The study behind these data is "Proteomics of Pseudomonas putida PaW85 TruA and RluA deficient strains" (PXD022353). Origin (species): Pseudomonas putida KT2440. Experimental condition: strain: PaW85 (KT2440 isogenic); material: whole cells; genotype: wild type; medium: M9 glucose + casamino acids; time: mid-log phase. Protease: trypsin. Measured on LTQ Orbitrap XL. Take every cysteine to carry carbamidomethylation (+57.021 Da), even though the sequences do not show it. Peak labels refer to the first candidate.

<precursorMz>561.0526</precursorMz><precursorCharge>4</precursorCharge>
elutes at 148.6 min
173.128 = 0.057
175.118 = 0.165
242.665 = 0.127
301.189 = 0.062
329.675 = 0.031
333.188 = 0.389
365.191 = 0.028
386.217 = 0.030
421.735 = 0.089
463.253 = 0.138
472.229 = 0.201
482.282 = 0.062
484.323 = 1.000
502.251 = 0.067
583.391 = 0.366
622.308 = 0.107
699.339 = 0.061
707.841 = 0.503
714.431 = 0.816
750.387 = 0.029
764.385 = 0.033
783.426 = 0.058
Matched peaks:
- 175.118: y1 +R
- 484.323: y4 +PVL
- 242.665: y4++
- 583.391: y5 +V
- 714.431: y6 +M
- 365.191: b4
- 502.251: b5 +H
- 329.675: b7++ +VG
- 386.217: b8++ +I
- 421.735: b9++ +A
- 622.308: b13++
- 707.841: b15++ +NG
- 472.229: b15+++
- 764.385: b16++ +L
- 783.426: y15-H2O++
- 463.253: b10-H2O++
Rank 1: HGAVHVGIATQGDNGLMVPVLR
Confidence: confident, 99%
Mass error: -1.6 ppm
Cleavages seen: 11 of 21
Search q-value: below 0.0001
Measured neutral mass: 2240.181 Da
Order not fixed by the main ion series: H1-V4, V6-G7, T10-D13, N14-G15, P19-L21